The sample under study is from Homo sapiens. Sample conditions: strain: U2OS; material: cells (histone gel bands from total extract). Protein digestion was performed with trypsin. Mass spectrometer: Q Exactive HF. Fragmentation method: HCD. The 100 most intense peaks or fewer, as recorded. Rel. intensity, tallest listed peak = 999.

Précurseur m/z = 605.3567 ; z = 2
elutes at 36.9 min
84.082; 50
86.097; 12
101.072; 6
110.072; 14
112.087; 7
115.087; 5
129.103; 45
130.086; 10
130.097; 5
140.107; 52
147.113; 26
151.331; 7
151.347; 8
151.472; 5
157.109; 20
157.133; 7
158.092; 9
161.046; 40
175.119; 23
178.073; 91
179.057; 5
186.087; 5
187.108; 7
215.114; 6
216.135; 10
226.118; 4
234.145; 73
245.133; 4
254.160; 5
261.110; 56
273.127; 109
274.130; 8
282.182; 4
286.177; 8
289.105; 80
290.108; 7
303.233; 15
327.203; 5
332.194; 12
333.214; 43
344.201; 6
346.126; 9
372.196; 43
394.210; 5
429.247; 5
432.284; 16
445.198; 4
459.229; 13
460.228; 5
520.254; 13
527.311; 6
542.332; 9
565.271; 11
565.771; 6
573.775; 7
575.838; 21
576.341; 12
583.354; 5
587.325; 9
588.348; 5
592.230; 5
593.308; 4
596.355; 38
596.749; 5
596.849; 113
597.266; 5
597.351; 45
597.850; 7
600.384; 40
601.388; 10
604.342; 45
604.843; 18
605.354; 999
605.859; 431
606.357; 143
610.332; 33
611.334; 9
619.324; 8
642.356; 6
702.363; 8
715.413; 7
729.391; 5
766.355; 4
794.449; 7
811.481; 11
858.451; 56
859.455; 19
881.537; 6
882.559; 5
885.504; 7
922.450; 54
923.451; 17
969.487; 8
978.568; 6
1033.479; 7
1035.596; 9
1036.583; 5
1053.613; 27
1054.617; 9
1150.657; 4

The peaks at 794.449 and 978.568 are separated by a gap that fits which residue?
With a residue mass of 184.121, lysine (K) with propionylation matches the gap of 184.119.

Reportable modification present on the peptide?
Yes. Modification list: propionylation on K6 and propionylation on K7.

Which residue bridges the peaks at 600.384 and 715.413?
A gap of 115.029 fits aspartate (D), residue mass 115.027.

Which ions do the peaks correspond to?
175.119 -> y1 | 600.384 -> y4 | 715.413 -> y5 | 1053.613 -> y8 | 527.311 -> y8²⁺ | 254.160 -> b2 | 610.332 -> b5 | 794.449 -> b6 | 978.568 -> b7 | 1035.596 -> b8 | 157.109 -> y1-H2O | 158.092 -> y1-NH3 | 215.114 -> y2-NH3 | 583.354 -> y4-NH3 | 811.481 -> y6-NH3 | 1036.583 -> y8-NH3 | 593.308 -> b5-NH3 | 596.355 -> p-H2O²⁺ | 596.849 -> p-NH3²⁺ | 605.354 -> p²⁺ | 86.097 -> imm(L/I) | 101.072 -> imm(Q) | 112.087 -> imm(R-NH3) | 597.351 -> p-NH3²⁺ M+1 | 597.850 -> p-NH3²⁺ M+2 | 601.388 -> y4 M+1 | 605.859 -> p²⁺ M+1 | 606.357 -> p²⁺ M+2 | 611.334 -> b5 M+1 | 1054.617 -> y8 M+1

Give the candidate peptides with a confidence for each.
RPQIDK(prop)K(prop)GR
Posterior probability: 0.90